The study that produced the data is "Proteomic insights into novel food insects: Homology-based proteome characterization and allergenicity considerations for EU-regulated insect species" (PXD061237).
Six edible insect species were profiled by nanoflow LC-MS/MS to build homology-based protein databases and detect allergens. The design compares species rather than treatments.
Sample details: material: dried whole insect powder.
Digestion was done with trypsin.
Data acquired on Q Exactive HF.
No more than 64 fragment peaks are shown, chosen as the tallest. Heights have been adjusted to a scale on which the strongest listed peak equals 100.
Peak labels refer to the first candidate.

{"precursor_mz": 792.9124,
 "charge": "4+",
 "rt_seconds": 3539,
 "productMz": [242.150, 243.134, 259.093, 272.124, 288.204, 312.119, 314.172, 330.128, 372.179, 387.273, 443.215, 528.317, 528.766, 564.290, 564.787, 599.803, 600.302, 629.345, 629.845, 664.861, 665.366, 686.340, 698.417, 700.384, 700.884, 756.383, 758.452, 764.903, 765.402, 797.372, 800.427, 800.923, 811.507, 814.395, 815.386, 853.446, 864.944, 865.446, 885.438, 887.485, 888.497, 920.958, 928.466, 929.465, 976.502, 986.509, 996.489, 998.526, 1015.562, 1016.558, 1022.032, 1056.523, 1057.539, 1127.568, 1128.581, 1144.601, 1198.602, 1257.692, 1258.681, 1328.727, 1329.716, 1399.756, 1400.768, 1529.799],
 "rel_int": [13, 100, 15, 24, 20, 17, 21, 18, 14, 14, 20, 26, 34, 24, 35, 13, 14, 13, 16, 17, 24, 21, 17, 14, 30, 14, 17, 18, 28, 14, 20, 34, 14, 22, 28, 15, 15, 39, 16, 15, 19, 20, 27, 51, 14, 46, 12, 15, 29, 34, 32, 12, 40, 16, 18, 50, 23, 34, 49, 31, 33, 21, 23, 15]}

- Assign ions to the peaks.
  288.204 is y2 | 387.273 is y3 | 758.452 is y6 | 887.485 is y7 | 1015.562 is y8 | 1144.601 is y9 | 1257.692 is y10 | 629.345 is y10^2+ | 1328.727 is y11 | 664.861 is y11^2+ | 1399.756 is y12 | 700.384 is y12^2+ | 764.903 is y13^2+ | 800.427 is y14^2+ | 864.944 is y15^2+ | 929.465 is y16^2+ | 243.134 is b2 | 314.172 is b3 | 443.215 is b4 | 686.340 is b6 | 815.386 is b7 | 928.466 is b8 | 1056.523 is b9 | 528.766 is b9^2+ | 1127.568 is b10 | 564.290 is b10^2+ | 1198.602 is b11 | 599.803 is b11^2+ | 885.438 is b16^2+ | 920.958 is b17^2+ | 998.526 is y8-17 | 756.383 is y13-17^2+ | 797.372 is b7-18 | 242.150 is internal LQ | 259.093 is internal EE | 272.124 is internal AEA | 372.179 is internal LEE | 600.302 is b11^2+ isotope | 629.845 is y10^2+ isotope | 665.366 is y11^2+ isotope | 765.402 is y13^2+ isotope | 800.923 is y14^2+ isotope | 1016.558 is y8 isotope | 1128.581 is b10 isotope | 1400.768 is y12 isotope

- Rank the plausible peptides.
  LEAEKDELQAALEEAEAALEQEENKVLR - 99%

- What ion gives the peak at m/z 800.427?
  The identity of the m/z 800.427 peak is y14^2+: the last 14 residues (AEAALEQEENKVLR), charge 2+.